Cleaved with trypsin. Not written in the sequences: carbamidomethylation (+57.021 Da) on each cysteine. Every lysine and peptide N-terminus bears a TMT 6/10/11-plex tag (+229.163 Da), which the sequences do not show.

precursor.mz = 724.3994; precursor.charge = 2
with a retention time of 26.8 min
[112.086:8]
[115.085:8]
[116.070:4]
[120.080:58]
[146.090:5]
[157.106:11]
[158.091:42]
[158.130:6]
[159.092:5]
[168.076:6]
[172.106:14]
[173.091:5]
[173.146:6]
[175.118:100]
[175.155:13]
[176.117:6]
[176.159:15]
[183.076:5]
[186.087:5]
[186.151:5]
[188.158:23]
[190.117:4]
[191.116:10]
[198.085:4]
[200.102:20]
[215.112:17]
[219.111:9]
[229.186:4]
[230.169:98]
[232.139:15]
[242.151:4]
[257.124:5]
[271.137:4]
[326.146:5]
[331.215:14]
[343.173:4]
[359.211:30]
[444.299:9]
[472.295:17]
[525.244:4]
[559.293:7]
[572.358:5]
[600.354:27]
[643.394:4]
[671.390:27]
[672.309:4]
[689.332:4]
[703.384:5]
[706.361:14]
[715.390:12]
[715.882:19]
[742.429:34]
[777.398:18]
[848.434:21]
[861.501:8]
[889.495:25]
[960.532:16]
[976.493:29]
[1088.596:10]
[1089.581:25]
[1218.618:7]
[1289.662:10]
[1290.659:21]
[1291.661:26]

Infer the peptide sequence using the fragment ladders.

Taking the precursor at m/z 724.3994 with its charge of 2+, we get a neutral mass of 1446.784 Da.

Start at 19.018 (water plus a proton) and follow the y series from the C-terminus:
y1 175.118: +156.100 = R
y2 232.139: +57.021 = G
y ion 559.293: +327.154 = a stretch of undetermined residues
y ion 706.361: +147.068 = F
y ion 777.398: +71.037 = A
y ion 848.434: +71.036 = A
y ion 976.493: +128.059 = Q
y ion 1089.581: +113.088 = L/I
Going from the last y ion to the whole peptide (MH+): 358.21 = E with the terminal +229.16

Start at 1.007 (a proton) and follow the b series from the N-terminus:
b1 359.211: +358.204 = E with the terminal +229.16
b2 472.295: +113.084 = L/I
b3 600.354: +128.059 = Q
b4 671.390: +71.036 = A
b5 742.429: +71.039 = A
b6 889.495: +147.066 = F
b7 960.532: +71.037 = A
b8 1088.596: +128.064 = Q
Remaining mass between the last b ion and MH+ - H2O: 341.18 = a stretch of undetermined residues

From b 1088.596, y 232.139 and the neutral mass: 128.06 = Q

Match: EIQAAFAQQGR, calculated mass 1446.778 Da. The steps do not tell L from I, so the letters chosen there are not shown by the ladders.

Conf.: 99%
Ion assignments: 112.086 is Imm-R-17, 120.080 is Imm-F, 157.106 is y1-18, 158.091 is y1-17, 159.092 is y1-17 M+1, 172.106 is internal QA-28, 175.118 is y1, 186.087 is internal QG, 191.116 is internal AF-28, 200.102 is internal QA, 215.112 is y2-17, 219.111 is internal AF, 230.169 is intact tag, 232.139 is y2, 242.151 is internal IQ, 257.124 is internal QQ, 271.137 is internal QAA, 331.215 is a1, 343.173 is y3-17, 359.211 is b1, 444.299 is a2, 472.295 is b2, 559.293 is y5, 572.358 is a3, 600.354 is b3, 643.394 is a4, 671.390 is b4, 689.332 is y6-17, 706.361 is y6, 715.390 is precursor-18^2, 715.882 is precursor-17^2, 742.429 is b5, 777.398 is y7, 848.434 is y8, 861.501 is a6, 889.495 is b6, 960.532 is b7, 976.493 is y9, 1088.596 is b8, 1089.581 is y10